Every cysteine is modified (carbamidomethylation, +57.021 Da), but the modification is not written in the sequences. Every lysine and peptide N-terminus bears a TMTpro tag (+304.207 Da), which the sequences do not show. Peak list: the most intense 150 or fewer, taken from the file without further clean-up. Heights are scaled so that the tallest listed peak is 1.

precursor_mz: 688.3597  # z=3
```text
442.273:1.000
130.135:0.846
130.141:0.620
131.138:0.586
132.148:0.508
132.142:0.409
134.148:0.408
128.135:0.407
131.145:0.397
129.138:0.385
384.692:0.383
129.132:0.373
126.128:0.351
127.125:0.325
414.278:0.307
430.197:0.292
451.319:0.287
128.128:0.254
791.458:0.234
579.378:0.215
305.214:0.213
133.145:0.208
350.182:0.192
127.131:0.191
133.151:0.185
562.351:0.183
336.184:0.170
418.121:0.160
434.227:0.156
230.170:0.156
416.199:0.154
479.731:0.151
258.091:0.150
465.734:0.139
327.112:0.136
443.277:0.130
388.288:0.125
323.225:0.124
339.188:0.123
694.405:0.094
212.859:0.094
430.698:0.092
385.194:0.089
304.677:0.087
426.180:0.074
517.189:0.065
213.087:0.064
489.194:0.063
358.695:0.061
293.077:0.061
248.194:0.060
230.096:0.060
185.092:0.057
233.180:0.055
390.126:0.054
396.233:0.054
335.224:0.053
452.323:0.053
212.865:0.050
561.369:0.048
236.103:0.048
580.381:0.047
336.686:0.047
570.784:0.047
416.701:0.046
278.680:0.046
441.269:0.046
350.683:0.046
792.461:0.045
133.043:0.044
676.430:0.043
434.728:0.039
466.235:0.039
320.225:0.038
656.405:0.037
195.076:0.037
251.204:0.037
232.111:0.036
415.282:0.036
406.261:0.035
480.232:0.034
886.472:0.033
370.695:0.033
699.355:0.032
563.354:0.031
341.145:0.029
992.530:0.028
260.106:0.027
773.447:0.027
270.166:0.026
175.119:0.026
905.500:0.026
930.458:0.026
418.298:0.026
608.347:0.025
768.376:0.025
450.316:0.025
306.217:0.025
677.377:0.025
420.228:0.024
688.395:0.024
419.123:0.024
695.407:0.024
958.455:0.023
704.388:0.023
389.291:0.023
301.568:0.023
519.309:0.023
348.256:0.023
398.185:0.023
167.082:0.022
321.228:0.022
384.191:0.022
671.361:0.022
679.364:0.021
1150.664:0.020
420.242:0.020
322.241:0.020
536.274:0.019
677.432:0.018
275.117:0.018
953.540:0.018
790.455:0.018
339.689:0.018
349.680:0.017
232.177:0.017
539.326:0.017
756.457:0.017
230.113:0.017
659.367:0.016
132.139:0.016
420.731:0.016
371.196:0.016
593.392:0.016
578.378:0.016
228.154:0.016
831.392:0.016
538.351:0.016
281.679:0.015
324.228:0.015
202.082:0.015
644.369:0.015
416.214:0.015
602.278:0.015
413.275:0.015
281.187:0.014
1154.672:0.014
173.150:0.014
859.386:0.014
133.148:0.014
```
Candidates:
1. HPCCVLSNPDQK (99%)
Elemental formula: C75[13C]14H145N21[15N]4O26S2
Precursor error: -0.6 ppm
Matched intensity: 74%
Backbone bonds with an ion: 11 of 11
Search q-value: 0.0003
Organism: Rattus norvegicus
Measured neutral mass: 2062.057 Da
Ion assignments: {"442.273": "b1", "130.135": "reporter ion", "130.141": "reporter ion", "131.138": "reporter ion", "132.148": "reporter ion", "132.142": "reporter ion", "134.148": "reporter ion", "128.135": "reporter ion", "131.145": "reporter ion", "129.138": "reporter ion", "129.132": "reporter ion", "126.128": "reporter ion", "127.125": "reporter ion", "414.278": "a1", "430.197": "b4^2+", "451.319": "y1", "128.128": "reporter ion", "791.458": "y4", "579.378": "y2", "305.214": "tag ion", "133.145": "reporter ion", "350.182": "b3^2+", "127.131": "reporter ion", "133.151": "reporter ion", "562.351": "y2-NH3", "418.121": "int(PCC)", "479.731": "b5^2+", "258.091": "int(PC)", "443.277": "b1 iso1", "694.405": "y3", "430.698": "b4^2+ iso1", "517.189": "int(PCCV)", "213.087": "int(PD)", "230.096": "int(PC-CO)", "185.092": "int(PD-CO)", "396.233": "y4^2+", "452.323": "y1 iso1", "561.369": "y2-H2O", "580.381": "y2 iso1", "570.784": "b7-H2O^2+", "350.683": "b3^2+ iso1", "792.461": "y4 iso1", "133.043": "immonium C(cam)", "232.111": "int(CV-CO)", "415.282": "a1 iso1", "480.232": "b5^2+ iso1", "699.355": "b3", "563.354": "y2-NH3 iso1", "341.145": "int(PDQ)", "992.530": "y6", "260.106": "int(CV)", "773.447": "y4-H2O", "270.166": "b2^2+", "905.500": "y5", "930.458": "a5", "306.217": "tag ion iso1", "677.377": "y3-NH3", "419.123": "int(PCC) iso1", "695.407": "y3 iso1", "958.455": "b5", "671.361": "a3", "536.274": "b6^2+", "539.326": "b2", "132.139": "reporter ion", "831.392": "a4", "281.679": "y2-NH3^2+", "202.082": "int(SN)", "859.386": "b4", "133.148": "reporter ion"}

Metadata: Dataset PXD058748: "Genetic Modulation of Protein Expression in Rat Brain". This sample is of Rattus norvegicus origin. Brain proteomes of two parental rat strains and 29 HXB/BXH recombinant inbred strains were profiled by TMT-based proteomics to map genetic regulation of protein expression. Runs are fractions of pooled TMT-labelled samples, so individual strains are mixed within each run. Conditions of this sample: material: whole brain. Protein digestion was performed with trypsin. Acquisition: HCD on Orbitrap Fusion.